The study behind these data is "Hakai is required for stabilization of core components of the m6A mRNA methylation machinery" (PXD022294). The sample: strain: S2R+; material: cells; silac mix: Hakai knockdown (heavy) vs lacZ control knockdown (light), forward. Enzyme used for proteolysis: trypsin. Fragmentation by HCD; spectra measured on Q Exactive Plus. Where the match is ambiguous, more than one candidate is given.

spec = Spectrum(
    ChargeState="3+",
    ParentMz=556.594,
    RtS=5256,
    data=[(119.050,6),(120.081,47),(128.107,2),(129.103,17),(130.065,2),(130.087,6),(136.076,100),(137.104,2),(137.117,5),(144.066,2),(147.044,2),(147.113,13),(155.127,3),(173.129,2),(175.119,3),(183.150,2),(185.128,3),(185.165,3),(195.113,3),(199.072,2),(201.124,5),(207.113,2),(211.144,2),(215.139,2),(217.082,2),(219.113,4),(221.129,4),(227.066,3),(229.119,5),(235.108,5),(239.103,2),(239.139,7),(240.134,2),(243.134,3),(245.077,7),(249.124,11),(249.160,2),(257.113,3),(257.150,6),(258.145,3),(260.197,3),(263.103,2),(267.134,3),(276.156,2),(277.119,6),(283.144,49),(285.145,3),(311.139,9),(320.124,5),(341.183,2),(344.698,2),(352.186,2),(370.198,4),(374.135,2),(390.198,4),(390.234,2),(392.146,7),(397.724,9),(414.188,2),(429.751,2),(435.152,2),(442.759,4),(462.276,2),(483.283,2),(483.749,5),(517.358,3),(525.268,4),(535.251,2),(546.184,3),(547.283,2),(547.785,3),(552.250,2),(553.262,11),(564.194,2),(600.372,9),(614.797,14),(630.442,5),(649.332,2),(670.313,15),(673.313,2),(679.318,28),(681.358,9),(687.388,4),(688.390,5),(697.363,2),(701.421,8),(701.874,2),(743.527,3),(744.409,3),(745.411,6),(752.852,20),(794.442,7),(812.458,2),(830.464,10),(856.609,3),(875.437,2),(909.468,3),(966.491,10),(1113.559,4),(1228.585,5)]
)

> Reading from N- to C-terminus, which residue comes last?
K = lysine.

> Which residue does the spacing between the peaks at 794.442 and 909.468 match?
The distance between the peaks is 115.026, which fits the residue mass of aspartate (D), 115.027.

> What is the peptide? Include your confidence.
YFEDFGDIKYNEK - almost certain, 99%

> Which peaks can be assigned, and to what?
147.113: y1
276.156: y2
390.198: y3
553.262: y4
681.358: y5
341.183: y5++
794.442: y6
397.724: y6++
909.468: y7
966.491: y8
483.749: y8++
1113.559: y9
1228.585: y10
614.797: y10++
679.318: y11++
752.852: y12++
311.139: b2
129.103: y1-H2O
130.087: y1-NH3
258.145: y2-H2O
535.251: y4-H2O
670.313: y11-H2O++
283.144: a2
201.124: internal DI-CO
217.082: internal ED-CO
227.066: internal ED-H2O
229.119: internal DI
235.108: internal DF-CO
245.077: internal ED
249.124: internal FE-CO
263.103: internal DF
277.119: internal FE
320.124: internal DFG
374.135: internal FED-H2O
392.146: internal FED
435.152: internal DFGD
120.081: imm. F
136.076: imm. Y

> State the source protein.
WD repeat-containing protein 55 homolog (CG14722, Q8T088), residues 441 to 453.

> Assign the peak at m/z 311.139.
The annotation at m/z 311.139 is b2, which stands for the first 2 residues (YF), charge 1+.

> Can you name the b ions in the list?
b2.

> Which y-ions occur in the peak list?
y1, y2, y3, y4, y5, y6, y7, y8, y9, y10, y11 and y12.